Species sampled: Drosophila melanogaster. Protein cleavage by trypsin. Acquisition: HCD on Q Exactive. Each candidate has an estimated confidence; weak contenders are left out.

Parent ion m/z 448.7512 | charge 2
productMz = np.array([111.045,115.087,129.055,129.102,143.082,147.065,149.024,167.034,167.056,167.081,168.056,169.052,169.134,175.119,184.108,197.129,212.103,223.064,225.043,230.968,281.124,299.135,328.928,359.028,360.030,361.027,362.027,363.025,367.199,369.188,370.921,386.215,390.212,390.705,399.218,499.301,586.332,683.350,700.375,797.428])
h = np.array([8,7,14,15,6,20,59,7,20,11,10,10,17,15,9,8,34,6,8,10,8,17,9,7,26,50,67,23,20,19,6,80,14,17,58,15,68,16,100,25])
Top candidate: VPNSLPNR (0.99)
Theoretical neutral mass: 895.4876 Da
Share of listed intensity explained: 55%
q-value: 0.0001
Taxon: Drosophila melanogaster
Order not fixed by the main ion series: P6-N7
Peak assignments:
y1+ 175.119
y3+ 386.215
y4+ 499.301
y5+ 586.332
y6+ 700.375
y7+ 797.428
y7++ 399.218
b2+ 197.129
y3-NH3+ 369.188
y6-NH3+ 683.350
y7-H2O++ 390.212
y7-NH3++ 390.705
a2+ 169.134
int PN-CO 184.108
int PN 212.103
int PNS-H2O 281.124
int PNS 299.135